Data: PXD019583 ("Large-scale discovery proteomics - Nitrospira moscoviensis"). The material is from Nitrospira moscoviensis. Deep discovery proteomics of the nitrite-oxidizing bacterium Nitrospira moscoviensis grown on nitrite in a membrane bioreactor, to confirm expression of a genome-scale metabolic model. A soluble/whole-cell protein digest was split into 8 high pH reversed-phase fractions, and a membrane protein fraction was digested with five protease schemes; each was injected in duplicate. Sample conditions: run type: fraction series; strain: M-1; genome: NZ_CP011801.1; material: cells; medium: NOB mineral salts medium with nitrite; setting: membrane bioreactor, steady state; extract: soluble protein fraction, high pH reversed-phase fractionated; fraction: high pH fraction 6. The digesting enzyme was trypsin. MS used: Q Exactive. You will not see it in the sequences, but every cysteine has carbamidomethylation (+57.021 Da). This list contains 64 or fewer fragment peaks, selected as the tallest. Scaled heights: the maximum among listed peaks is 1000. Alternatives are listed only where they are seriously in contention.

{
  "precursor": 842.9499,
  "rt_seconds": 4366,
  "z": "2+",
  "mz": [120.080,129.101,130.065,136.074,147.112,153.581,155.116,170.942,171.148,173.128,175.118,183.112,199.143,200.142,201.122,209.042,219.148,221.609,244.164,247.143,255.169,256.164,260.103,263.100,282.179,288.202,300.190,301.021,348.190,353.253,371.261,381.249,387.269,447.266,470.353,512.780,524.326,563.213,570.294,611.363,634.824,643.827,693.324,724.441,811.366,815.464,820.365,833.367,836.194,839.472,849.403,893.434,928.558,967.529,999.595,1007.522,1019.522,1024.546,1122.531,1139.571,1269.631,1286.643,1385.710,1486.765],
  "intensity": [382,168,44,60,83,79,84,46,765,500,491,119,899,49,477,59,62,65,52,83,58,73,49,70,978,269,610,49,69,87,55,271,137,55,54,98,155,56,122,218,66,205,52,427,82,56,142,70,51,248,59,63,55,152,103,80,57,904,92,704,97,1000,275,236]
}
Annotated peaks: y1 +R (175.118), y2 +L (288.202), y3 +V (387.269), y4 +H (524.326), y5 +S (611.363), y6 +L (724.441), y7 +D (839.472), y8 +Q (967.529), y9 +G (1024.546), y9 2+ (512.780), y10 +D (1139.571), y10 2+ (570.294), y11 +F (1286.643), y11 2+ (643.827), y12 +V (1385.710), y13 +T (1486.765), b2 +VV (199.143), b3 +T (300.190), y9-NH3 (1007.522), y11-NH3 (1269.631), y11-H2O 2+ (634.824), b3-H2O (282.179), b4-H2O (381.249), a2 (171.148), internal VT-CO (173.128), internal VT-H2O (183.112), internal VT (201.122), internal VF-CO (219.148), internal VF (247.143), internal FD (263.100), internal TVF (348.190), F immonium (120.080)
Possible identities: {"VVTVFDGQDLSHVLR": "99%"}
PTMs: none; Formula: C75H121N21O23; Monoisotopic mass: 1683.8944 Da; Mass error: -5.4 ppm; Bonds covered: 13 of 14; Source protein: 6-carboxy-5,6,7,8-tetrahydropterin synthase (NITMOv2_4338, A0A0K2GIL9); Neutral mass: 1683.885 Da; Stretches of unproven order: none